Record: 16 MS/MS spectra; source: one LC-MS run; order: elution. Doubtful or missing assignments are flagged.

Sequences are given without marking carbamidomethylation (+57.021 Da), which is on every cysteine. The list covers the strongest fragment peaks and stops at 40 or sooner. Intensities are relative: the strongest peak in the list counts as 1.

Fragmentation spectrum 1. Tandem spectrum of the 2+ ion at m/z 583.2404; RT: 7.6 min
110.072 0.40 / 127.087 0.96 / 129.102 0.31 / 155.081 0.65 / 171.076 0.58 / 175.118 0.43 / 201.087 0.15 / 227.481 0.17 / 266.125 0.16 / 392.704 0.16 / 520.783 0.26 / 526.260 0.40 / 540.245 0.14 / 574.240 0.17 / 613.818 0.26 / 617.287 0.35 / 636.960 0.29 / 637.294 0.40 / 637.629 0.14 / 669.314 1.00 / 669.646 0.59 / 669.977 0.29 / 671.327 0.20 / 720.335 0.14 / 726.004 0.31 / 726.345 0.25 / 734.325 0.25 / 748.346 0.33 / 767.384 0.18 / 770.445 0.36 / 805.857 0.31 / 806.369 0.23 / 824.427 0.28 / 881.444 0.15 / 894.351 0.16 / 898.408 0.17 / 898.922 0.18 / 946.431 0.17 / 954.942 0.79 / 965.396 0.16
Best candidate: EAACGHDSYR (highly likely)
Ion assignments: y1 (175.118) | y4 (540.245) | y6 (734.325) | y7 (894.351) | y8 (965.396) | b2 (201.087) | prec-H2O++ (574.240) | imm H (110.072)

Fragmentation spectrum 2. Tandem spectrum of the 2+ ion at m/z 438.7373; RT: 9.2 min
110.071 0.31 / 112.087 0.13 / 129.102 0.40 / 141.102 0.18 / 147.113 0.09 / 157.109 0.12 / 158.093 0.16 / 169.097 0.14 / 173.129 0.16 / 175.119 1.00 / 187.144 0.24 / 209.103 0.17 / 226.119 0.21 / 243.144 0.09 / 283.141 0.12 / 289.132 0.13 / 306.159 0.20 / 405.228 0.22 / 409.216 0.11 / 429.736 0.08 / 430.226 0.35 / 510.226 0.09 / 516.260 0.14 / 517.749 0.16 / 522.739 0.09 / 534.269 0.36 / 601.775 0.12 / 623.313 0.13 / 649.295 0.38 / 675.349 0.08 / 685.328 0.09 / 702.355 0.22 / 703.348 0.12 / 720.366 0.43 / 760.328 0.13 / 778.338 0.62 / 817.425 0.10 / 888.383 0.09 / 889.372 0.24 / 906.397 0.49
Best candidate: RPLGYDR (almost certain)
Ion assignments: y1 (175.119) | y4 (510.226) | y5 (623.313) | y6 (720.366) | b6 (702.355) | y1-H2O (157.109) | y1-NH3 (158.093) | b6-NH3 (685.328) | prec-H2O++ (429.736) | prec-NH3++ (430.226) | imm R-NH3 (112.087)

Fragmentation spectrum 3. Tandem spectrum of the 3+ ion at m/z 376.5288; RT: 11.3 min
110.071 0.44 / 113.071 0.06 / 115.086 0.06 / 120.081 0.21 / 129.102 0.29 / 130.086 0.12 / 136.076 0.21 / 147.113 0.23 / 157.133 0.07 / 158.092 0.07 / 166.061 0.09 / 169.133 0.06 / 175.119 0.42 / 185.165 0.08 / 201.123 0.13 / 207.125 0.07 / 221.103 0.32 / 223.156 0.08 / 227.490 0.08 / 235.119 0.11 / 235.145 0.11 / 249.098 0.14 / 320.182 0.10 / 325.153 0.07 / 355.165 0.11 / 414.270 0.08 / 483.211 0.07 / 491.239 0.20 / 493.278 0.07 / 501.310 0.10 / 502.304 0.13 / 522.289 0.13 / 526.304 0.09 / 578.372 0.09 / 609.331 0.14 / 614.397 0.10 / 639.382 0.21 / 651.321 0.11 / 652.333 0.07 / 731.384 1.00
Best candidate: (pyro)-QHPHFLTHK (highly likely)
Ion assignments: y1 (147.113) | b2 (249.098) | b4 (483.211) | b8++ (491.239) | y1-H2O (129.102) | y1-NH3 (130.086) | a2 (221.103) | imm H (110.071) | imm F (120.081)

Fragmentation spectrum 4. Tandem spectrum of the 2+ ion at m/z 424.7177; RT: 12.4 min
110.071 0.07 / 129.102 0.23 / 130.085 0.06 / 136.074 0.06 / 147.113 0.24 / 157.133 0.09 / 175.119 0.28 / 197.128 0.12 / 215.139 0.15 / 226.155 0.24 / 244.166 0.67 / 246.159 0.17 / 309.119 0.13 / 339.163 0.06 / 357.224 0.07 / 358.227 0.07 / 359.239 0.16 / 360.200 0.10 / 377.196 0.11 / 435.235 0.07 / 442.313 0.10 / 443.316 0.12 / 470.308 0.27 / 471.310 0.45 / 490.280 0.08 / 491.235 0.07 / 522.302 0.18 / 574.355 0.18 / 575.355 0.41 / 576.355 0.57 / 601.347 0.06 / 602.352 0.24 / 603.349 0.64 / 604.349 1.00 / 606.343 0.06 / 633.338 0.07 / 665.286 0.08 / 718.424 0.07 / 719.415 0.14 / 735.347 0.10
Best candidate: KDDMLAR (highly likely)
Ion assignments: y1 (175.119) | y2 (246.159) | y3 (359.239) | y4 (490.280)

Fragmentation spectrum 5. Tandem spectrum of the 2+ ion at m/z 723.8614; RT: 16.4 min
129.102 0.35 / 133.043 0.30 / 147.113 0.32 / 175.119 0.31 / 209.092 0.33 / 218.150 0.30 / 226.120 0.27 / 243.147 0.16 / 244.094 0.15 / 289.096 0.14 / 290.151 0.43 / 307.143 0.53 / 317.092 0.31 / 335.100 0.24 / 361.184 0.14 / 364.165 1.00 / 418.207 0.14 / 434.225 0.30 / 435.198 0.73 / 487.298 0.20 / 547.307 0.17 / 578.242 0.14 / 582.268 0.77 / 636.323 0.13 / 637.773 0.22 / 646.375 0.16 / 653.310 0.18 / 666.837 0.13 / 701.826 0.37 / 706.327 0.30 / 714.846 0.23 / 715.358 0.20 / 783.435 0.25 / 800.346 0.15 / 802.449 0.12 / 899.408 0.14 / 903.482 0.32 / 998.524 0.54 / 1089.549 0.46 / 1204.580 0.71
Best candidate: NKDGETSLDIAQR (almost certain)
Ion assignments: y1 (175.119) | y4 (487.298) | y7 (802.449) | y8 (903.482) | y10 (1089.549) | y11 (1204.580) | y12++ (666.837) | b2 (243.147) | b2-NH3 (226.120) | prec-H2O++ (714.846) | prec-NH3++ (715.358)
Apparently also in the isolation window: SSCISQHVISEAK (2+), giving y1 (147.113) | y2 (218.150) | b3 (335.100) | y4 (434.225) | y5 (547.307) | y6 (646.375) | y7 (783.435) | b8 (899.408) | y9 (998.524)

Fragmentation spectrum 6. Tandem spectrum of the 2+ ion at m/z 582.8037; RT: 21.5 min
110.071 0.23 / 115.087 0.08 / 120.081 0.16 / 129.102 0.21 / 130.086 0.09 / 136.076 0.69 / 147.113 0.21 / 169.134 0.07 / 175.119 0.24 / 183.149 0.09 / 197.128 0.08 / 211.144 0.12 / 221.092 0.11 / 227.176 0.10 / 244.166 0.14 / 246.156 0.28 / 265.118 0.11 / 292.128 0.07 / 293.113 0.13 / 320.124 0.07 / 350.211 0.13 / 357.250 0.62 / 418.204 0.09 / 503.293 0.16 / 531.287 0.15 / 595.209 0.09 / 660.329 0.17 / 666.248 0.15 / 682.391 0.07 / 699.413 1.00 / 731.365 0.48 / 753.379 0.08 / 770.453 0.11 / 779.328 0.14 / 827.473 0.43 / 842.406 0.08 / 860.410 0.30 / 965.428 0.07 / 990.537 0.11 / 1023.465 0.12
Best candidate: SSYGAPVGTGIR (almost certain)
Ion assignments: y1 (175.119) | y5 (503.293) | y7 (699.413) | y7++ (350.211) | y8 (770.453) | y9 (827.473) | y10 (990.537) | y7-NH3 (682.391) | b3-H2O (320.124) | internal-YGA (292.128) | imm Y (136.076)

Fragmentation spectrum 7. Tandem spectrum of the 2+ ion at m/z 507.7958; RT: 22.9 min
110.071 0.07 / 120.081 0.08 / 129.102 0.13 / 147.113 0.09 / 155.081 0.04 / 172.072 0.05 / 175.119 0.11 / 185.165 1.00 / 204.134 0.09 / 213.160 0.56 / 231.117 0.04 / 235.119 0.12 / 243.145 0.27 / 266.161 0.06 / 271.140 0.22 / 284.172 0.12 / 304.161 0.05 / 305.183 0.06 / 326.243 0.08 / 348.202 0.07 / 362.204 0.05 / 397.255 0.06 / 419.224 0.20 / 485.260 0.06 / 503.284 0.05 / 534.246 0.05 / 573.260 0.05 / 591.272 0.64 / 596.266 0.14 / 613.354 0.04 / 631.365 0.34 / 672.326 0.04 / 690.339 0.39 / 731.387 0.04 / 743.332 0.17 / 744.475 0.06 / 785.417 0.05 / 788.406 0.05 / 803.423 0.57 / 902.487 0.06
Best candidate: NKLFDHLK (about even)
Ion assignments: y1 (147.113) | y3 (397.255) | b2 (243.145) | y1-H2O (129.102) | imm H (110.071) | imm F (120.081)

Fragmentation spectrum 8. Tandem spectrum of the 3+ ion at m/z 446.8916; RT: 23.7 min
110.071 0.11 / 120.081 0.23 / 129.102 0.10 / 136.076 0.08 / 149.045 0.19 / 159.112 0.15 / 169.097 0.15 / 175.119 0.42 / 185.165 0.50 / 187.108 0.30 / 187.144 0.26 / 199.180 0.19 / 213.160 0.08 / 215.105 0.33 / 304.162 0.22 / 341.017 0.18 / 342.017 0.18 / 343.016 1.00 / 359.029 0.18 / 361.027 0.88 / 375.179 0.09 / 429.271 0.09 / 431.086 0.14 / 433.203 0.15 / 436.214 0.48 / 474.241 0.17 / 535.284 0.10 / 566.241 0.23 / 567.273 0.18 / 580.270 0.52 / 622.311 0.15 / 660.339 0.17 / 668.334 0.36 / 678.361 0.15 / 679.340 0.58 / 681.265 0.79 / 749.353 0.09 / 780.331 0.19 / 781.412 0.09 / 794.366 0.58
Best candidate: APSAYGGLSVSSSR (highly likely)
Ion assignments: y1 (175.119) | y4 (436.214) | y5 (535.284) | y6 (622.311) | b2 (169.097) | imm Y (136.076)

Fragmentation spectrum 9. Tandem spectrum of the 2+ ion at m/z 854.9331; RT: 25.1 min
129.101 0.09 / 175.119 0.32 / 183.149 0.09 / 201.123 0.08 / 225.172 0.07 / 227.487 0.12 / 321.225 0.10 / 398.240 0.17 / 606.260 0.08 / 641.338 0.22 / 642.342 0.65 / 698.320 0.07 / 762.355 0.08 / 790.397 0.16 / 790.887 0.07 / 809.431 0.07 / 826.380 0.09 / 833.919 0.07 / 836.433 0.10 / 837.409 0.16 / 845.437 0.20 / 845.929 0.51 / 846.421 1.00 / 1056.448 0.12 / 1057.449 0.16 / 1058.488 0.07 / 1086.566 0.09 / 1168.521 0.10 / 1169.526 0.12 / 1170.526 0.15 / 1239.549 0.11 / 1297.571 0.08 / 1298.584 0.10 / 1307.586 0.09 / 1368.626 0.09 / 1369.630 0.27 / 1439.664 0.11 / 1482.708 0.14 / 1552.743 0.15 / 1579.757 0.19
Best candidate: RISIAGGSCAIGGGYGGR (highly likely)
Ion assignments: y1 (175.119) | y13 (1168.521) | y14 (1239.549) | y16 (1439.664) | y17 (1552.743) | b11 (1086.566) | y7-NH3 (606.260) | prec-H2O++ (845.929) | prec-NH3++ (846.421) | y13 isotope (1169.526) | y13 2nd isotope (1170.526)

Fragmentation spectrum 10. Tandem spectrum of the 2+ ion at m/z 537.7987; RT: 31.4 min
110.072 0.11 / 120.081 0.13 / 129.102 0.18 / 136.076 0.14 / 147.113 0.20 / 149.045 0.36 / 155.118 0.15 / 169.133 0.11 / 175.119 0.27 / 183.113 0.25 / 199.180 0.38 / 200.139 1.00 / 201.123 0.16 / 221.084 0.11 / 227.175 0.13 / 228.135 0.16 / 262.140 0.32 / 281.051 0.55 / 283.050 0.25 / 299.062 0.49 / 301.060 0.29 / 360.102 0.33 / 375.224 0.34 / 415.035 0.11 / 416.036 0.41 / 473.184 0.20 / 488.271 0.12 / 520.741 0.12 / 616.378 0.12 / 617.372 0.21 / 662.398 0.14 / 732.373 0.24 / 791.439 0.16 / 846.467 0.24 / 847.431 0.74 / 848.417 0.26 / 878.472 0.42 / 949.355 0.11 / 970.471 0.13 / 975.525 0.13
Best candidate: VPSEFLVQR (highly likely)
Ion assignments: y1 (175.119) | y5 (662.398) | y6 (791.439) | y7 (878.472) | y8 (975.525) | y8++ (488.271) | a2 (169.133) | imm F (120.081)

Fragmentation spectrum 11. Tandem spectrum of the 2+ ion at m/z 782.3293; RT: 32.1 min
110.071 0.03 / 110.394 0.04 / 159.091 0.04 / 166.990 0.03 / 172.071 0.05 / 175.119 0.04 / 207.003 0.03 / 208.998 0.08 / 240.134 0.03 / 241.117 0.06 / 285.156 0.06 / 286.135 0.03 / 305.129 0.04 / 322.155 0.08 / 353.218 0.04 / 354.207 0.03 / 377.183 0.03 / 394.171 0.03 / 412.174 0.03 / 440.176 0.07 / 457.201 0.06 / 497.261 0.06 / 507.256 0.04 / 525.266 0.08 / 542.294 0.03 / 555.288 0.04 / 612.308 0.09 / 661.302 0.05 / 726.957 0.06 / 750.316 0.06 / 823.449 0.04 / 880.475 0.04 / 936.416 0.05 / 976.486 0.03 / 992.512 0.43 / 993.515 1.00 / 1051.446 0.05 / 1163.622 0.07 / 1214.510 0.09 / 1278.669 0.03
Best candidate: WYYDSVTENCAR (highly likely)
Ion assignments: y1 (175.119) | y6 (750.316) | y8 (936.416) | y9 (1051.446) | y10 (1214.510) | a2 (322.155) | imm W (159.091)

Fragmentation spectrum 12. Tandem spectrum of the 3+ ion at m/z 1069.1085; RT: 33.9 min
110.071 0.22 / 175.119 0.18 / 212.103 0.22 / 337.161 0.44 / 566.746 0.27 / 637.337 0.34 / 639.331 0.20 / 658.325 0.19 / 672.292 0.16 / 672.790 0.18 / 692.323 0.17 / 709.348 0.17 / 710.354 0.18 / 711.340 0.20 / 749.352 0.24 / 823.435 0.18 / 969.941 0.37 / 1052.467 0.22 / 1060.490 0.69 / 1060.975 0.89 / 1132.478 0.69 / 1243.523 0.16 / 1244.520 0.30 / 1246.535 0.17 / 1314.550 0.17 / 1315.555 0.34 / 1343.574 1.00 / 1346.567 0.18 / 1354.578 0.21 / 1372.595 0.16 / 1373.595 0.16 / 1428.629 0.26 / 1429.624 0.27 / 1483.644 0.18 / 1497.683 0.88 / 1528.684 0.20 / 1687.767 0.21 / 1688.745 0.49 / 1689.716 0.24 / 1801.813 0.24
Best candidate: TPGTAAASAGGTADDGACGCLPNPGTFEECHR (about even)
Ion assignments: y1 (175.119) | y9 (1132.478) | y9++ (566.746) | y10 (1246.535) | y11 (1343.574) | y11++ (672.292) | b15 (1244.520) | b17 (1372.595) | b9-H2O (710.354) | b17-H2O (1354.578) | imm H (110.071) | y11++ isotope (672.790) | b17 isotope (1373.595)

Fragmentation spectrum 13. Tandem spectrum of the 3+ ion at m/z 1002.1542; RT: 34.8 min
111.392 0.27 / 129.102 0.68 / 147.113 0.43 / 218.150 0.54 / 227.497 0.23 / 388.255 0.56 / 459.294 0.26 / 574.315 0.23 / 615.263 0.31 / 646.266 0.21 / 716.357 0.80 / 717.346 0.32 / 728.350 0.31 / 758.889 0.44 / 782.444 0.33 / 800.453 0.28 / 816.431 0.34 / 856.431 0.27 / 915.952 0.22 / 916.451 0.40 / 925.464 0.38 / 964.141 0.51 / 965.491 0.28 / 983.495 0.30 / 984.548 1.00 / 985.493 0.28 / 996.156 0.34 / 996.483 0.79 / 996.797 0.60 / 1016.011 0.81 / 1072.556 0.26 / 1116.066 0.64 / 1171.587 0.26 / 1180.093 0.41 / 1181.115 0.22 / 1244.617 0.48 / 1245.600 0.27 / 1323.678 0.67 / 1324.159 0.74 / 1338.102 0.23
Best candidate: DDKGTEQSITVAQDEGIRPNTTMEGLAK (highly likely)
Ion assignments: y1 (147.113) | y2 (218.150) | y4 (388.255) | y14++ (758.889) | y17++ (915.952) | y18++ (965.491) | y19++ (1016.011) | y20++ (1072.556) | y21++ (1116.066) | y22++ (1180.093) | y23++ (1244.617) | y26+++ (925.464) | b6 (646.266) | b12 (1245.600) | y1-H2O (129.102) | y22-NH3++ (1171.587) | prec-H2O+++ (996.156) | prec-NH3+++ (996.483) | y17++ isotope (916.451)

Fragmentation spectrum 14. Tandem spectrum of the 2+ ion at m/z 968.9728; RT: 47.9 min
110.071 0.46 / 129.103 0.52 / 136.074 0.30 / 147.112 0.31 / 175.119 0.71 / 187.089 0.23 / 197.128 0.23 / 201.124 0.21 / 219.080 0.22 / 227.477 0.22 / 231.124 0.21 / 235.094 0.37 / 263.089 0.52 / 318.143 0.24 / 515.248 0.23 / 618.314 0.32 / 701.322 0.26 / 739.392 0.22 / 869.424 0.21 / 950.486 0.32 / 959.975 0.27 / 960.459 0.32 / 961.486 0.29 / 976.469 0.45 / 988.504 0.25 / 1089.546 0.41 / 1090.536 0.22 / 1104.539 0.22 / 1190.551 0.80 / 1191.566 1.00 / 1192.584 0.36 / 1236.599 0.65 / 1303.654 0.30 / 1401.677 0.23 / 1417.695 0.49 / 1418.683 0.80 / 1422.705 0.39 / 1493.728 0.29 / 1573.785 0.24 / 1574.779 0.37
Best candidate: KDAEAWFISQTEELNR (highly likely)
Ion assignments: y1 (175.119) | y8 (976.469) | y9 (1089.546) | y10 (1236.599) | y11 (1422.705) | y12 (1493.728) | b5 (515.248) | b6 (701.322) | b8 (961.486) | prec-H2O++ (959.975) | prec-NH3++ (960.459)

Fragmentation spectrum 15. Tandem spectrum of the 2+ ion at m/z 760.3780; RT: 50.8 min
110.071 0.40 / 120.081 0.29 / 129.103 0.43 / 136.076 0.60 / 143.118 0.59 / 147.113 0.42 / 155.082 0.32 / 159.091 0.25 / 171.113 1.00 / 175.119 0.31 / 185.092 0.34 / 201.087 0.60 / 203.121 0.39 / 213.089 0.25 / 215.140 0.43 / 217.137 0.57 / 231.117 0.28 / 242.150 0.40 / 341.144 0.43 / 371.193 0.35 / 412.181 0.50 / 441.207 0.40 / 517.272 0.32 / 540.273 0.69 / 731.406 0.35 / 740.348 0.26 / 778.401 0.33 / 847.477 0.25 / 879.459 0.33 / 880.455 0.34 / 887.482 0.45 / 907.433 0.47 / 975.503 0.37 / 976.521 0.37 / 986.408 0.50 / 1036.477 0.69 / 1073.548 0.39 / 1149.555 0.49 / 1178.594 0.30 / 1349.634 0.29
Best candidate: AVAEIEEMCNILK (almost certain)
Ion assignments: y1 (147.113) | y6 (778.401) | y7 (907.433) | y8 (1036.477) | y9 (1149.555) | y11 (1349.634) | b2 (171.113) | b3 (242.150) | b4 (371.193) | y1-H2O (129.103) | a2 (143.118)
Apparently also in the isolation window: TTTHVPLELGQIMDSETFEK (3+), giving b4 (441.207) | y6 (740.348) | b8 (879.459) | y8 (986.408)

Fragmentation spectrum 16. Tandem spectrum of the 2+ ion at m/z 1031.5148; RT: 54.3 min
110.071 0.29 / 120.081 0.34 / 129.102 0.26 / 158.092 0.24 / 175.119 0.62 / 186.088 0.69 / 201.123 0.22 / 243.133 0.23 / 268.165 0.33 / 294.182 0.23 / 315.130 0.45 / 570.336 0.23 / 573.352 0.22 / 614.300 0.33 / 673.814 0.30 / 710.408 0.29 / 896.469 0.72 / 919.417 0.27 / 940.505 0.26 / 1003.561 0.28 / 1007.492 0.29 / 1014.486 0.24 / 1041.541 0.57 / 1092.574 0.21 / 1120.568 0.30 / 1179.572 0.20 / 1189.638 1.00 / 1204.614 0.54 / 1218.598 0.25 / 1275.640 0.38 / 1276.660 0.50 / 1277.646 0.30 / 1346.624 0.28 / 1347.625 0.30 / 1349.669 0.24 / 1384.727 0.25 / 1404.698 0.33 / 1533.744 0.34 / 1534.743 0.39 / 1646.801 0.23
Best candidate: SPTTGNDLSPPVPFNLMFK (highly likely)
Ion assignments: y2 (294.182) | y7 (896.469) | y9 (1092.574) | y10 (1189.638) | y11 (1276.660) | y1-H2O (129.102) | imm F (120.081)

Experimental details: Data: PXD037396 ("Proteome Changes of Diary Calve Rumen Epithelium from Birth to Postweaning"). Organism(s): Bos taurus. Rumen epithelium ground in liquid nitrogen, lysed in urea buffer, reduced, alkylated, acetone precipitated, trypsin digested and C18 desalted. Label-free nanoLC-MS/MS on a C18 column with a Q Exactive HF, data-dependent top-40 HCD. Sample conditions: strain: Holstein; material: rumen epithelium. Peptides were generated by digestion with trypsin. Fragmentation was carried out by HCD, with Q Exactive HF as the instrument.